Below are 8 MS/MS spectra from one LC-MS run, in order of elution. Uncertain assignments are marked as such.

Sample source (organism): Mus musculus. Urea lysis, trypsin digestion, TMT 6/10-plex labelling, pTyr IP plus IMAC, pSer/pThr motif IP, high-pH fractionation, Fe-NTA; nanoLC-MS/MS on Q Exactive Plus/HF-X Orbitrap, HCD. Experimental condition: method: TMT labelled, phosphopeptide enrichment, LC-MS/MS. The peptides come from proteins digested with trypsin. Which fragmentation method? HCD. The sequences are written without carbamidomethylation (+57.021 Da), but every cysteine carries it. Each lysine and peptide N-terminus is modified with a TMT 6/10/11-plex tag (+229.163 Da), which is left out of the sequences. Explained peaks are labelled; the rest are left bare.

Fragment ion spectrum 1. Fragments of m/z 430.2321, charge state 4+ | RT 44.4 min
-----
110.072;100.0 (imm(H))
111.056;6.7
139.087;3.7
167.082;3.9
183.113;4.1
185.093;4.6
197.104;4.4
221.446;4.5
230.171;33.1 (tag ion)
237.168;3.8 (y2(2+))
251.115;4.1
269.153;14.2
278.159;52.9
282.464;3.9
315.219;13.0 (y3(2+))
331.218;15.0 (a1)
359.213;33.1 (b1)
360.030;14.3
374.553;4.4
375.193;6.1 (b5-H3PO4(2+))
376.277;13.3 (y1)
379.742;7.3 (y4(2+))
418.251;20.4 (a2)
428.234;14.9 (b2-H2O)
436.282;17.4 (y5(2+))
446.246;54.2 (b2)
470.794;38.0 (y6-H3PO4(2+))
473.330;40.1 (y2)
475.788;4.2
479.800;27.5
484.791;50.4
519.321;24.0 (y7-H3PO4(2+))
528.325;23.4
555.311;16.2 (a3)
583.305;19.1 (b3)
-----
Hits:
1. ESHPS[Phospho]LERPK (confidence 98%)
Taxon: Mus musculus
Residues the ladder does not order: P4-S5

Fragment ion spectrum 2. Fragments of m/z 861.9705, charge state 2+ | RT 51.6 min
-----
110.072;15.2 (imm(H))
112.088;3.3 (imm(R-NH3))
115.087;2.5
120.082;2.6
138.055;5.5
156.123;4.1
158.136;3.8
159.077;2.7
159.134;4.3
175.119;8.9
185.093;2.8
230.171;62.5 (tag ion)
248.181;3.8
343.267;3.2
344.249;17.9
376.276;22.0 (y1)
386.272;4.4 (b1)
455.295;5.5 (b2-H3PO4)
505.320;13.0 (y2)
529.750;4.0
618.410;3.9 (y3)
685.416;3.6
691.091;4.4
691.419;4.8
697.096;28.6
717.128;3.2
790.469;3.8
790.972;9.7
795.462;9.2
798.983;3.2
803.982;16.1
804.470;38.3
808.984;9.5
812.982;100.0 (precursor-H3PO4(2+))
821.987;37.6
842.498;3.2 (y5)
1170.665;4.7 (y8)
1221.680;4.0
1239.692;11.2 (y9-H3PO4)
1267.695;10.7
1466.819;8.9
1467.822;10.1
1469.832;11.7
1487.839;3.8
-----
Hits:
1. RS[Phospho]LTNSHLEK (confidence 90%)
2. RSLT[Phospho]NSHLEK (confidence 10%)
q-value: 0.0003
Taxon: Mus musculus
Residues the ladder does not order: L3-N5, S6-H7

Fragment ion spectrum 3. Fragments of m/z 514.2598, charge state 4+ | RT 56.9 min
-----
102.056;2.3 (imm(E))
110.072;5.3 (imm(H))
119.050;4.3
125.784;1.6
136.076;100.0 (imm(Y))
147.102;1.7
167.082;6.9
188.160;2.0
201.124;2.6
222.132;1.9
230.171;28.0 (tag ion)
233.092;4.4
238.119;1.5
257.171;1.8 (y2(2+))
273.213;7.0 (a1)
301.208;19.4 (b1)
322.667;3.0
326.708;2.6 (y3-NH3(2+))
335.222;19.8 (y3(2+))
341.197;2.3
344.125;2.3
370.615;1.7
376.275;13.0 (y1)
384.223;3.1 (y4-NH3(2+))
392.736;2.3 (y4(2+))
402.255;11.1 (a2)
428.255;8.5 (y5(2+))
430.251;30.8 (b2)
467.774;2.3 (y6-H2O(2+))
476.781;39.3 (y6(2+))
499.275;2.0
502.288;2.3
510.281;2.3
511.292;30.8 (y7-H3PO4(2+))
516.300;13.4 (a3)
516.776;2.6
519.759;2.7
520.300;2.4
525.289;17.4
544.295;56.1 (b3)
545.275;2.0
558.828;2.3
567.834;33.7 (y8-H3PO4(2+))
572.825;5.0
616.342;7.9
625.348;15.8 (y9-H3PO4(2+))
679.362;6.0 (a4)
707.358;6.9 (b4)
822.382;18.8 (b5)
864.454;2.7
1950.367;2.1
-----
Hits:
1. AENYDIS[Phospho]PADRHK (confidence 99%)
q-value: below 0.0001
Taxon: Mus musculus
Residues the ladder does not order: I6-S7

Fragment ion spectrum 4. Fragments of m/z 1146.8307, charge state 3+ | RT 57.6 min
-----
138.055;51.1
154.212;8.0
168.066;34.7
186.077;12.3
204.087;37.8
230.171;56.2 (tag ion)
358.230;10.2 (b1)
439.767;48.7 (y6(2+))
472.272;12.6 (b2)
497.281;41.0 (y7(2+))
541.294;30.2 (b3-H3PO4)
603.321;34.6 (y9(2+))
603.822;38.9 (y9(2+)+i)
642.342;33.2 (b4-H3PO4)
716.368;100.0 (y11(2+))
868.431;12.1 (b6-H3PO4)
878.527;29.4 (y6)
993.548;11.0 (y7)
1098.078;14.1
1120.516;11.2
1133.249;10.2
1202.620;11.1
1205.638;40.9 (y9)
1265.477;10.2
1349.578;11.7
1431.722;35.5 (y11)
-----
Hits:
1. QNS[Phospho]TPESDYDNTACDPEPDDTGSTRK (confidence 55%)
2. QNST[Phospho]PESDYDNTACDPEPDDTGSTRK (confidence 30%)
Taxon: Mus musculus

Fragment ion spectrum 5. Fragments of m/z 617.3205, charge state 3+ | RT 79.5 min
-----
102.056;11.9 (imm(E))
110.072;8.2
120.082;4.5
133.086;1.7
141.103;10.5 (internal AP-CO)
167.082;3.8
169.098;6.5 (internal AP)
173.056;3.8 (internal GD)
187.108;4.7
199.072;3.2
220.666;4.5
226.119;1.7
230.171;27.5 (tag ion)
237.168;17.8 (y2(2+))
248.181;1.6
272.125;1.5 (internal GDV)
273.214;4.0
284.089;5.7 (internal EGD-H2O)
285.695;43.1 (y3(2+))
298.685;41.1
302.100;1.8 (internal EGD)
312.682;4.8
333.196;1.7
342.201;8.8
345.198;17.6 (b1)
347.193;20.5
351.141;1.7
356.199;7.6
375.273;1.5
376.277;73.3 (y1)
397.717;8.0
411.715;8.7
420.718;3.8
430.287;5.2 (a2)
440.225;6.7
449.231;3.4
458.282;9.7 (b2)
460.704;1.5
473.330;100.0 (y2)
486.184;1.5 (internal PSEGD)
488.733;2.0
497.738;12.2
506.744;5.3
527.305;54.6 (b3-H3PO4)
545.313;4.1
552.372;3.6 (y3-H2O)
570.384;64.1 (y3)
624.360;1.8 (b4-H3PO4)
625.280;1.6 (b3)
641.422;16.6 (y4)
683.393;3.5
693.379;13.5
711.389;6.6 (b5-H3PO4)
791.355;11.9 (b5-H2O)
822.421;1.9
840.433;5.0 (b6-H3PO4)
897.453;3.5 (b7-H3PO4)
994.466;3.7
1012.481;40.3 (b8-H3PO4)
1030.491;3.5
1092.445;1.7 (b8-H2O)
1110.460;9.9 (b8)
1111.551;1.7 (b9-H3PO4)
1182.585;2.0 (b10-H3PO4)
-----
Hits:
1. DLS[Phospho]PSEGDVAPPK (confidence 99%)
Taxon: Mus musculus
Residues the ladder does not order: P4-D8

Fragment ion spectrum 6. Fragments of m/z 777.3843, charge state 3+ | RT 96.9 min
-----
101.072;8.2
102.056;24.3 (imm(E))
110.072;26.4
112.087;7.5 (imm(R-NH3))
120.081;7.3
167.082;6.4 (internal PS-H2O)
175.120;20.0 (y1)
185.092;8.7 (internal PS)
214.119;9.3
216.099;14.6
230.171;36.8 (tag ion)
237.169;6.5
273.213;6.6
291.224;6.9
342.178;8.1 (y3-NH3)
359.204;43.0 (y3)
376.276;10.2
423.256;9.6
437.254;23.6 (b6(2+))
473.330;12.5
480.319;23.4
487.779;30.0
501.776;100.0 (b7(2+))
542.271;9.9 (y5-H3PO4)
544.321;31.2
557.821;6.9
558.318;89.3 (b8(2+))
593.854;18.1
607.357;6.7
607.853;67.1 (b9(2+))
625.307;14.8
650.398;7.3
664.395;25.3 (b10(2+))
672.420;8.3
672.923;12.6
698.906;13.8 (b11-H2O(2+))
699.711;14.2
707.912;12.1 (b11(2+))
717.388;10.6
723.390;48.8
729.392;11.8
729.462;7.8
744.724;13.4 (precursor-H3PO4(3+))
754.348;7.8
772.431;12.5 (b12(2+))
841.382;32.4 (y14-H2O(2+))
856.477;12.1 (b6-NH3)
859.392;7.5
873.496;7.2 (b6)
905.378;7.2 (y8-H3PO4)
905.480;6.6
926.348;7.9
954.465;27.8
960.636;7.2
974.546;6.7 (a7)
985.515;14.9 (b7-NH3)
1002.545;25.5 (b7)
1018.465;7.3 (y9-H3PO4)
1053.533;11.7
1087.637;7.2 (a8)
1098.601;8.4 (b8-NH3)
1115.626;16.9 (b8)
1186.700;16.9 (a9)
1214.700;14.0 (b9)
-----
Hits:
1. SRTGLEELVLSEM[Oxidation]NS[Phospho]PSR (confidence 99%)
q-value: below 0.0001
Taxon: Mus musculus
Residues the ladder does not order: S1-E6, M13-S15, P16-S17

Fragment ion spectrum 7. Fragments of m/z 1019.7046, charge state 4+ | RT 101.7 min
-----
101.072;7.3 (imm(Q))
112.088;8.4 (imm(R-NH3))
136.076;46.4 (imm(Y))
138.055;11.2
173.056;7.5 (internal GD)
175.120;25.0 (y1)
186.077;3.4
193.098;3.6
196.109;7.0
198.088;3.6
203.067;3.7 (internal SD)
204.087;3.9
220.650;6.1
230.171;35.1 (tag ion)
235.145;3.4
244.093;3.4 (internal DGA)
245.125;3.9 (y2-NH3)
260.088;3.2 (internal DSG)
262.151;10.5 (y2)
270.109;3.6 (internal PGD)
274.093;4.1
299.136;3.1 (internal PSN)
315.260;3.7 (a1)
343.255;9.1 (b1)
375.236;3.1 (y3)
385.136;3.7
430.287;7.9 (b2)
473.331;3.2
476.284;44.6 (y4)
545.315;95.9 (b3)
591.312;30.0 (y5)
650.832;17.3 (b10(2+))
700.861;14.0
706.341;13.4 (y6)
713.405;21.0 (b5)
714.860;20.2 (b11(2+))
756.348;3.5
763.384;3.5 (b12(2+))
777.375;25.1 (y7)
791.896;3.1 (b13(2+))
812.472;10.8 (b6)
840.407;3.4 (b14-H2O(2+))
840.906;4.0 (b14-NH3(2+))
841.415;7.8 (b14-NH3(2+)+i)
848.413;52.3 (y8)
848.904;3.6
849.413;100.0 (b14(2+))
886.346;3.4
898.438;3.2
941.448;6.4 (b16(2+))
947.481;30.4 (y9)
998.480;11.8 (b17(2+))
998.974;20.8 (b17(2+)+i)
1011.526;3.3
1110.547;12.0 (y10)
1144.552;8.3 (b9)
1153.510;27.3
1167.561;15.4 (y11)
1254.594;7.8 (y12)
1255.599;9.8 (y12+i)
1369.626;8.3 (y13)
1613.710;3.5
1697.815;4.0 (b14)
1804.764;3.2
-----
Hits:
1. LSDPAVCGDRQPGDPSNTS[Phospho]AEDGADSGYVAADDTLSR (confidence 60%)
2. LSDPAVCGDRQPGDPSNT[Phospho]SAEDGADSGYVAADDTLSR (confidence 35%)
Taxon: Mus musculus

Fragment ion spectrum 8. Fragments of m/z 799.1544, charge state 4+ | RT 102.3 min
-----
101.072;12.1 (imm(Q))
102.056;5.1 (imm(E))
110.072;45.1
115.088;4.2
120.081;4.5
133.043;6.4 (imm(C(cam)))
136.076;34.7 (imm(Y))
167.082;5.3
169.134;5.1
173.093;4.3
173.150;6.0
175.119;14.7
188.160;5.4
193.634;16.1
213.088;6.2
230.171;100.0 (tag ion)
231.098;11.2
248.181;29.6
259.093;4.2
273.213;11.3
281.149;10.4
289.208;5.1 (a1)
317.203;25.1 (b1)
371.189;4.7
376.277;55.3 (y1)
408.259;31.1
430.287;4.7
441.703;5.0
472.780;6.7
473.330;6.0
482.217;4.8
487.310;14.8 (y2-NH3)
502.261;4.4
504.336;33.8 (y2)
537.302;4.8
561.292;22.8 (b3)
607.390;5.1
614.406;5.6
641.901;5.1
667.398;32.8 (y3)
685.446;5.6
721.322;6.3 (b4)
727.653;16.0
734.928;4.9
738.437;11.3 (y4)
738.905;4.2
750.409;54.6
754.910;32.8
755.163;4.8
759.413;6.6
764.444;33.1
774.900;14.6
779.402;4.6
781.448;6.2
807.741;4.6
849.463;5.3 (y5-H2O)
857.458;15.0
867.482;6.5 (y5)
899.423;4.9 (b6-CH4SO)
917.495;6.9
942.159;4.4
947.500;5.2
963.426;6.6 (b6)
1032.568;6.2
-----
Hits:
1. SPM[Oxidation]CNQPS[Phospho]INKATITEEAYQK (confidence 75%)
2. SPM[Oxidation]CNQPSINKAT[Phospho]ITEEAYQK (confidence 15%)
3. SPM[Oxidation]CNQPSINKATIT[Phospho]EEAYQK (confidence 10%)
Taxon: Mus musculus